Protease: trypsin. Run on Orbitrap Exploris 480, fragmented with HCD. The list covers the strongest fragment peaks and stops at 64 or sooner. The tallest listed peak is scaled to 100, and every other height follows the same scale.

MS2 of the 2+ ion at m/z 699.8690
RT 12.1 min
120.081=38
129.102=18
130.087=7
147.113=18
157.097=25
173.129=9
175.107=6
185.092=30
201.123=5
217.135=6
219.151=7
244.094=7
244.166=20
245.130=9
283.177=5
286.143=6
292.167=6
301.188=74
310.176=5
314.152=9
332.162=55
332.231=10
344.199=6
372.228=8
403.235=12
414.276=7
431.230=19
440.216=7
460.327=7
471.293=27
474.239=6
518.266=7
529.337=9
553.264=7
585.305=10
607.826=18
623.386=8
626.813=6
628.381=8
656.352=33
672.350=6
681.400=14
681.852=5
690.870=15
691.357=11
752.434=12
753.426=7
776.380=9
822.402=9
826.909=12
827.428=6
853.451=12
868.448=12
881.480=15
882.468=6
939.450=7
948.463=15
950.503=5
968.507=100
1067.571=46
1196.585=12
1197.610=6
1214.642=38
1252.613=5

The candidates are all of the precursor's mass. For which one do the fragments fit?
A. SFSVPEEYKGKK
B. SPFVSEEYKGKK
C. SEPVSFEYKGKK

Result: B, SPFVSEEYKGKK.

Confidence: very high
Matched peaks: 968.507: y8; 332.162: b3; 1067.571: y9; 1214.642: y10; 120.081: immonium F; 656.352: y11²⁺; 185.092: b2; 157.097: a2; 431.230: b4; 607.826: y10²⁺; 129.102: y1-H2O; 147.113: y1; 690.870: prec-H2O²⁺; 881.480: y7; 403.235: a4; 752.434: y6; 691.357: prec-NH3²⁺; 332.231: y3; 245.130: int PF; 314.152: b3-H2O; 623.386: y5; 130.087: y1-NH3; 460.327: y4; 518.266: b5; 626.813: b11²⁺; 217.135: int PF-CO; 1197.610: y10-NH3; 292.167: int YK; 344.199: int PFV; 950.503: y8-H2O; 1252.613: b11